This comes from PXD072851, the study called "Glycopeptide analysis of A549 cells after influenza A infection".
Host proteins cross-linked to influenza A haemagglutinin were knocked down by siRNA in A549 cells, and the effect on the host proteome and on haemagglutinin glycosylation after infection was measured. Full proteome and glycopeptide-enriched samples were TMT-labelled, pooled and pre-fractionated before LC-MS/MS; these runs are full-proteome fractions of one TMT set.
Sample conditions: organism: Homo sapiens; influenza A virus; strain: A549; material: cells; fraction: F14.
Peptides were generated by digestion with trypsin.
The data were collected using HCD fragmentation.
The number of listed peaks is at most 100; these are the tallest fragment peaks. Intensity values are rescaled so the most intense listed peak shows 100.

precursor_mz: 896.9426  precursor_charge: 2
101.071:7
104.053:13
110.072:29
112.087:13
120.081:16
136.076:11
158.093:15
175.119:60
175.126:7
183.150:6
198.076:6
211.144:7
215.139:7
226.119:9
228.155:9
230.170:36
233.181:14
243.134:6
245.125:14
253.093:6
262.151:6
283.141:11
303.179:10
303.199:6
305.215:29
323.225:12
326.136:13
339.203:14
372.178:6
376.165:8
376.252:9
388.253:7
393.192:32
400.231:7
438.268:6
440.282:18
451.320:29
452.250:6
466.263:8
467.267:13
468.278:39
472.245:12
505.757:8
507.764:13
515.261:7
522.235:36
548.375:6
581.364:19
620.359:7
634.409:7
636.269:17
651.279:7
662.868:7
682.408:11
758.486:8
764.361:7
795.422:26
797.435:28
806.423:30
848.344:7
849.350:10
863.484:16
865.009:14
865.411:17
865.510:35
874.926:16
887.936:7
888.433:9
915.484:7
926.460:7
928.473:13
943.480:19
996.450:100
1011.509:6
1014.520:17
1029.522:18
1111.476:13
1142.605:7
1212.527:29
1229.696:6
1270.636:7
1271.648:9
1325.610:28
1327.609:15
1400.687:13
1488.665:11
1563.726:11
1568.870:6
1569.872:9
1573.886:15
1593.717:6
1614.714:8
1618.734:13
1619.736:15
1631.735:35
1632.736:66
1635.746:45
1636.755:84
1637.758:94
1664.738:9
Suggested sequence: [TMTpro]-YLTDMTLEEMSR
Confidence in the match: 35%
Other contenders: [TMTpro]-YLTDMTIEEMSR (prob. 35%); [TMTpro]-YITDMTLEEMSR (prob. 15%); [TMTpro]-YITDMTIEEMSR (prob. 10%)
Observed mass: 1791.871 Da
What each peak is under the best match:
104.053 → imm M
112.087 → imm R-NH3
136.076 → imm Y
158.093 → y1-NH3
175.119 → y1
245.125 → y2-NH3
262.151 → y2
305.215 → cleaved tag
372.178 → LEE internal
376.165 → y3-NH3
393.192 → y3
440.282 → a1
468.278 → b1
522.235 → y4
581.364 → b2
651.279 → y5
682.408 → b3
764.361 → y6
797.435 → b4
865.411 → y7
887.936 → p-H2O^2+
888.433 → p-NH3^2+
928.473 → b5
996.450 → y8
1011.509 → b6-H2O
1029.522 → b6
1111.476 → y9
1142.605 → b7
1212.527 → y10
1271.648 → b8
1325.610 → y11
1400.687 → b9